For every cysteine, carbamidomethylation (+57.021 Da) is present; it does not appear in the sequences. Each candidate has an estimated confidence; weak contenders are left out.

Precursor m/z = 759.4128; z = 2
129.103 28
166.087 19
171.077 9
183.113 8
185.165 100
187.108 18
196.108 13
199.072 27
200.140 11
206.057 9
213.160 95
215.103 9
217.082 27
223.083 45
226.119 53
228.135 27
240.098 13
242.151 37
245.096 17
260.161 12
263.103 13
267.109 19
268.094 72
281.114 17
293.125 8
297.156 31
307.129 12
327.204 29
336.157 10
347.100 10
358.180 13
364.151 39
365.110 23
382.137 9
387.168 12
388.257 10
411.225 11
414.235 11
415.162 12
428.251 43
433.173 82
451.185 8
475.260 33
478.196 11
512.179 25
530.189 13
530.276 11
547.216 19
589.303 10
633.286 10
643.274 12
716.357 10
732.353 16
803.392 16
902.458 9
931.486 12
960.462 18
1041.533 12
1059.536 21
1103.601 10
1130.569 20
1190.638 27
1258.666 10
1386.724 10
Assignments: 428.251 y8-NH3²⁺ | 242.151 y2-H2O | 1190.638 y12 | 1059.536 b11 | 1130.569 b12 | 960.462 b10 | 260.161 y2 | 1041.533 b11-H2O | 530.276 b11²⁺ | 1386.724 b14 | 1103.601 y11 | 388.257 y3 | 1258.666 b13
Candidate: IDVSGSSAKDVAKQL
Match confidence: 90%
Modified residues: none; Molecular formula: C64H112N18O24; Monoisotopic mass: 1516.8097 Da; Error: +0.9 ppm; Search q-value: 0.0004; Protein: Translocon Sec61/SecY plug domain-containing protein (sec-61.a, O18239); Position in protein: 377-391; Species: Caenorhabditis elegans; Order not fixed by the main ion series: I1-V3, G5-D10

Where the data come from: Species of origin: Caenorhabditis elegans. Experimental condition: strain: syp-4::ha(ie29); gfp::cosa-1(meIs8); genotype: HA-tagged SYP-4, GFP-tagged COSA-1; material: meiotic nuclei from germline; time: young adult (48 hours after L1); medium: peptone-enriched nematode growth medium with E. coli OP50; treatment: bait: anti-HA antibody (SYP-4::HA); extract: anti-HA immunoprecipitation, in-gel digestion. The digestion used chymotrypsin.